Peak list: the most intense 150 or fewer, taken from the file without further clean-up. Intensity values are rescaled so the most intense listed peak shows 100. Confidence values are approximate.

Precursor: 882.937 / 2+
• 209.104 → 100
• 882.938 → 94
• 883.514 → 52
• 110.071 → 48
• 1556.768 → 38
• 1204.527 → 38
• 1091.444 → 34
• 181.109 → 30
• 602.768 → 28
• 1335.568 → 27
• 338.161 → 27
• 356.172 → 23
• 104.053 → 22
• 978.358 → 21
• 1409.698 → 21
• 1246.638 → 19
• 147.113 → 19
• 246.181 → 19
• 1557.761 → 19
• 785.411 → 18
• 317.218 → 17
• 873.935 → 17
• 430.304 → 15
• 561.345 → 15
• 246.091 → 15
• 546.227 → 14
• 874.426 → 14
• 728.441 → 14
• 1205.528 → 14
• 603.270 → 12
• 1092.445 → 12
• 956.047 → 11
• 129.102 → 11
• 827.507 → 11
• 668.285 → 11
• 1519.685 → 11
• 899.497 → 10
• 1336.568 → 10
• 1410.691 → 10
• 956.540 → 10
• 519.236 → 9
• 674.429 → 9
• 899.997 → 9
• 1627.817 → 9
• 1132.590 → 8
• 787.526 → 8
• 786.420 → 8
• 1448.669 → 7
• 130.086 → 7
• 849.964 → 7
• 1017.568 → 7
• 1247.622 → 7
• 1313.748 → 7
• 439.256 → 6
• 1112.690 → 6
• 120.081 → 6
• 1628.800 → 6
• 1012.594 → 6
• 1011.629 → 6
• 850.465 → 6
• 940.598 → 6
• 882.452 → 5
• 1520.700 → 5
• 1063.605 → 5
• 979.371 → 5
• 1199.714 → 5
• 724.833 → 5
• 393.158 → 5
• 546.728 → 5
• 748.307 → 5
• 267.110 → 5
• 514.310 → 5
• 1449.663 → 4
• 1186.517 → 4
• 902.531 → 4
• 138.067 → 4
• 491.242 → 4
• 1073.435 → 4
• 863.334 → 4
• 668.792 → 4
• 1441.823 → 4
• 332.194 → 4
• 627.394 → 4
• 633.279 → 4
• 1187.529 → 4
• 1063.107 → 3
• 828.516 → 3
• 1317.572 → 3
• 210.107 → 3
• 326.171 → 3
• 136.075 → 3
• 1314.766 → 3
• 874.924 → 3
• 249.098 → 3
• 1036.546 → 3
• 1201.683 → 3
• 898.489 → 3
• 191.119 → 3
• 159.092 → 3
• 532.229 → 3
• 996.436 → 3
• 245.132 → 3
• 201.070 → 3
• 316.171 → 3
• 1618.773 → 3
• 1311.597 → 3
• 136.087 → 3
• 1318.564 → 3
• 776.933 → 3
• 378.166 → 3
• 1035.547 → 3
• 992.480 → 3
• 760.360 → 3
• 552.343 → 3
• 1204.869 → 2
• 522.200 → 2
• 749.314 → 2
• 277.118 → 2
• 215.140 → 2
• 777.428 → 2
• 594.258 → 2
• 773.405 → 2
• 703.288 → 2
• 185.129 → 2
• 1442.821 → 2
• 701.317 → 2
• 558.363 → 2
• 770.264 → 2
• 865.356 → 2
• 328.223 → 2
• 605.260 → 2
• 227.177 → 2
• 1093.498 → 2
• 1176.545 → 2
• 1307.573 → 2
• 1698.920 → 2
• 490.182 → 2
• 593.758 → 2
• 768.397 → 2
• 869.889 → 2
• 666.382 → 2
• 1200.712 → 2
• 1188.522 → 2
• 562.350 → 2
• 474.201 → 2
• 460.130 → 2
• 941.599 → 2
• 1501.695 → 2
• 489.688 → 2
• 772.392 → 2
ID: HAFYNDDDILMLAVK, probability 0.99
Modifications: none; Explained intensity: 71%; Protein: Quinol:cytochrome c oxidoreductase membrane protein (Celly_1859, F0RCI5); Protein's organism: Cellulophaga lytica; Specificity: one end was not made by the enzyme; Order not shown by the fragments: none
Peak labels:
ion	m/z
imm. M	104.05
imm. H	110.07
imm. F	120.08
y1-H2O	129.10
y1-NH3	130.09
imm. Y	136.08
y1	147.11
a2	181.11
internal LA	185.13
b2	209.10
b2 iso1	210.11
internal IL	227.18
internal LM	245.13
y2	246.18
internal MLA	316.17
y3	317.22
b3-H2O	338.16
b3	356.17
y4	430.30
internal NDDD	460.13
b8^2	489.69
a4	491.24
b4	519.24
b9^2	546.23
b9^2 iso1	546.73
y5	561.35
y5 iso1	562.35
b10-H2O^2	593.76
b10-NH3^2	594.26
b10^2	602.77
b10^2 iso1	603.27
b5	633.28
b11^2	668.29
b11^2 iso1	668.79
y6	674.43
b12^2	724.83
b6	748.31
b6 iso1	749.31
b7	863.33
precursor-H2O^2	873.94
precursor-NH3^2	874.43
precursor-NH3^2 iso1	874.92
precursor^2	882.94
y8	902.53
b8	978.36
y9	1017.57
b9-H2O	1073.44
b9	1091.44
b9 iso1	1092.45
y10	1132.59
b10-H2O	1186.52
b10-H2O iso1	1187.53
b10-H2O iso2	1188.52
b10	1204.53
b10 iso1	1205.53
y11	1246.64
a11	1307.57
b11-H2O	1317.57
b11-H2O iso1	1318.56
b11	1335.57
b11 iso1	1336.57
y12	1409.70
y12 iso1	1410.69
b12	1448.67
b12 iso1	1449.66
b13-H2O	1501.70
b13	1519.69
b13 iso1	1520.70
y13	1556.77
y13 iso1	1557.76
b14	1618.77
y14	1627.82

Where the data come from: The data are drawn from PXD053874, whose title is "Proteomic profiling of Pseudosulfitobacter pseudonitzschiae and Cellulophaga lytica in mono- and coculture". Organisms in this study: Cellulophaga lytica and Pseudosulfitobacter pseudonitzschiae. Conditions of this sample: material: cells from agar colonies; medium: RMAR agar (1.2% agar). Protease for the digest: trypsin. Tandem mass spectra were obtained on Orbitrap Exploris 480 by means of HCD fragmentation.